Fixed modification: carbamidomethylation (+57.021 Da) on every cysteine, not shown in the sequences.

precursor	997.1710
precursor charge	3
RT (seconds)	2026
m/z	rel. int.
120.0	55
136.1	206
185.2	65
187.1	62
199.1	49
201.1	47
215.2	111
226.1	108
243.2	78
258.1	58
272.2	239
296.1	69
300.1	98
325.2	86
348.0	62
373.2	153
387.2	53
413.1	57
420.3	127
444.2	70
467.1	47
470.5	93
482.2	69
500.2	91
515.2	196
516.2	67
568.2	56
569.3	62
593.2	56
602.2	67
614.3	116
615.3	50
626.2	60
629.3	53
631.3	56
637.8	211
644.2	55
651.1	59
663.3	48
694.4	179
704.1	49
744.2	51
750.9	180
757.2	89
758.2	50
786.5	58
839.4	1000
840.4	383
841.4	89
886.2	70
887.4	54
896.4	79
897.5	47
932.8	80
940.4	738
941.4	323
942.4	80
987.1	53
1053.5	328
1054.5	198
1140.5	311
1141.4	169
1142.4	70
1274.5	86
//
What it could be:
* EIAGESGIETTDALLADYSITPQVAATPR: very high
Formula: C129H209N33O48; Monoisotopic mass: 2988.4928 Da; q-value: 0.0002; Organism: Drosophila melanogaster; Neutral mass: 2988.491 Da
Peak identities: 839.4 = y8, 940.4 = y9, 840.4 = y8 13C, 1053.5 = y10, 941.4 = y9 13C, 1140.5 = y11, 272.2 = y2, 637.8 = b13++, 136.1 = Imm-Y, 1054.5 = y10 13C, 515.2 = y5, 750.9 = b15++, 694.4 = b14++, 1141.4 = y11 13C, 373.2 = y3, 420.3 = y8++, 614.3 = y6, 215.2 = a2, 226.1 = b2-NH3, 500.2 = b5, 757.2 = b8, 1274.5 = b13, 243.2 = b2, 444.2 = y4, 886.2 = b9, 482.2 = b5-H2O, 296.1 = b3-H2O, 516.2 = y5 13C, 187.1 = y3++, 626.2 = b7-H2O, 786.5 = b16++, 258.1 = y5++, 644.2 = b7, 758.2 = b8 13C, 615.3 = y6 13C

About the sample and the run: Species listed for the study: Drosophila melanogaster and Homo sapiens. The peptides come from proteins digested with trypsin. Instrument = Orbitrap Fusion. Fragments were measured at unit resolution, so match them within 0.5 m/z.